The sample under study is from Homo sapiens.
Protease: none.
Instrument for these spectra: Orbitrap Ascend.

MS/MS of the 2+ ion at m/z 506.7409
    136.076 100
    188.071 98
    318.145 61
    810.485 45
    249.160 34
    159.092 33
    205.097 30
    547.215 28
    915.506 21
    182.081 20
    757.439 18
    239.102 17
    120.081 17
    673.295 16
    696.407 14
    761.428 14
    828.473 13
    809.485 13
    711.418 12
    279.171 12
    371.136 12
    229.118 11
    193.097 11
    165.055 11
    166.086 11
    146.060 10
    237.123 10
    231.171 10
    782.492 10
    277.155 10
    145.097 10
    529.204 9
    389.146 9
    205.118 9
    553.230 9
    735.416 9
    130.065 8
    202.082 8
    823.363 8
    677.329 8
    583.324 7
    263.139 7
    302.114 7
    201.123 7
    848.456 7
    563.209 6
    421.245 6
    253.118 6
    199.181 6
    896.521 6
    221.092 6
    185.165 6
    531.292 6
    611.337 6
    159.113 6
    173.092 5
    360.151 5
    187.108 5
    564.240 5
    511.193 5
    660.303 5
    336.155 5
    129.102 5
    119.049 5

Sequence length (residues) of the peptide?
The peptide is 9 residues long.

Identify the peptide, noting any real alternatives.
ATYIGTSNW
Confidence: 0.98
Other possibilities: nothing close

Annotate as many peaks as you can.
y1 +W 205.10; y5 564.24; y6 +I 677.33; b2 +AT 173.09; b3 +Y 336.16; y2-NH3 302.11; y3-NH3 389.15; y5-NH3 547.22; y6-NH3 660.30; y7-NH3 823.36; b3-H2O 318.15; a2 145.10; internal GTSN 360.15; imm Y 136.08; imm W 159.09

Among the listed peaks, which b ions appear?
b2 and b3.